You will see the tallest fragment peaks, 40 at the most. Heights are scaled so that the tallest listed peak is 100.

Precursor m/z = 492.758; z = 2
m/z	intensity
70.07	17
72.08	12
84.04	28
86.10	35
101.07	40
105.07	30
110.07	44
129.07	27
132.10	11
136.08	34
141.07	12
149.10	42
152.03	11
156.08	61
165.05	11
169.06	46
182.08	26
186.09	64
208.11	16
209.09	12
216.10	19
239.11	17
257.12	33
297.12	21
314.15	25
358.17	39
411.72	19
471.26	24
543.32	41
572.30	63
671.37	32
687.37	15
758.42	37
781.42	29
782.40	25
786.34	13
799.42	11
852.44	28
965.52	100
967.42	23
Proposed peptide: GQQVTLTTH
How sure: almost certain, 99%
Elemental formula: C41H69N13O15 | Cleavages seen: 7 of 8 | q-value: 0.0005 | Protein's organism: Homo sapiens | Measured neutral mass: 983.501 Da | Order not shown by the fragments: G1-Q2
Assigned peaks:
72.08 → imm V
84.04 → imm Q-NH3
86.10 → imm L/I
101.07 → imm Q
110.07 → imm H
156.08 → y1
169.06 → b2-NH3
186.09 → b2
239.11 → y2-H2O
257.12 → y2
297.12 → b3-NH3
314.15 → b3
358.17 → y3
471.26 → y4
572.30 → y5
671.37 → y6
781.42 → y7-H2O
782.40 → y7-NH3
799.42 → y7

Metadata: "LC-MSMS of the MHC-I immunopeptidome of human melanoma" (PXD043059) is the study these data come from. Derived from Homo sapiens. The peptides were analyzed without enzymatic digestion. Recorded on orbitrap.